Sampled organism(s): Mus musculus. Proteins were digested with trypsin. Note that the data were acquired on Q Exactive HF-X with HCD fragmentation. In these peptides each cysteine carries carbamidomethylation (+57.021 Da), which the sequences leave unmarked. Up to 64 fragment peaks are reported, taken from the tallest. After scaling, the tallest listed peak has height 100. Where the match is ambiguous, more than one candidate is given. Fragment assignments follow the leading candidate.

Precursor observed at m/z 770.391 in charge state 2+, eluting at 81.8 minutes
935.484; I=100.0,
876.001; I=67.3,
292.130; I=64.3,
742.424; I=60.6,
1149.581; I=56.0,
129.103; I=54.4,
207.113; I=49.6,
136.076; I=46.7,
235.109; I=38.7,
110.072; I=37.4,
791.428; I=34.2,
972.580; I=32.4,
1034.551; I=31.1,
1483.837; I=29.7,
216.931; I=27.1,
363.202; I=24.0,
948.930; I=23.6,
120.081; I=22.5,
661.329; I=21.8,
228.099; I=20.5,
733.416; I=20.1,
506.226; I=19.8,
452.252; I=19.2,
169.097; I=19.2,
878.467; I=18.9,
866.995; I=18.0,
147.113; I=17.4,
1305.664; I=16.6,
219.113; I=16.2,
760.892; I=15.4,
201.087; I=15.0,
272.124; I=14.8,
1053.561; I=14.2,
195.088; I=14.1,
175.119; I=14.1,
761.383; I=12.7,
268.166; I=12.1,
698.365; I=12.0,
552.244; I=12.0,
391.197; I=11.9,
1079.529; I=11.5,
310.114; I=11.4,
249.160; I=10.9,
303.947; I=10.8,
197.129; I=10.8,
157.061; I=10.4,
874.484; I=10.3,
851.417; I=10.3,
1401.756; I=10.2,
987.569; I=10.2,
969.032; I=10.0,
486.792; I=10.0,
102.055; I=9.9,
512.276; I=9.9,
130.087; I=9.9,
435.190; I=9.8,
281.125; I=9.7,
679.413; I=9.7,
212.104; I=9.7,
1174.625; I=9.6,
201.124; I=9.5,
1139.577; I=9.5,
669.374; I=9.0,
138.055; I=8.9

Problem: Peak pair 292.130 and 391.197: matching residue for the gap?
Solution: Difference 99.067, in line with valine (V) (residue mass 99.068).

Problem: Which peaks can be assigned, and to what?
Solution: 147.113 -> y1 +K; 452.252 -> y4 +SFA; 791.428 -> y7 +PEI; 878.467 -> y8 +S; 935.484 -> y9 +G; 1034.551 -> y10 +V; 1149.581 -> y11 +D; 1305.664 -> y13 +GV; 235.109 -> b2 +AY; 292.130 -> b3 +G; 391.197 -> b4 +V; 506.226 -> b5 +D; 129.103 -> y1-H2O; 130.087 -> y1-NH3; 201.124 -> y2-NH3; 207.113 -> a2; 363.202 -> a4; 761.383 -> parent-H2O²⁺; 219.113 -> internal-FA; 272.124 -> internal-GVD; 435.190 -> internal-YGVD; 102.055 -> imm E; 120.081 -> imm F; 136.076 -> imm Y

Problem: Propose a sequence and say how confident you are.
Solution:
- AYGVDVGSPEISFAK (prob. 99%)

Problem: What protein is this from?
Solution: FRY like transcription coactivator (Fryl, F8VQ05), residues 2266 to 2280.

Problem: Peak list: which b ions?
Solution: b2, b3, b4 and b5.

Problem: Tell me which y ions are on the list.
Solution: y1, y4, y7, y8, y9, y10, y11 and y13.

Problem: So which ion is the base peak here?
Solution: m/z 935.484 represents y9, namely the last 9 residues (GSPEISFAK), charge 1+.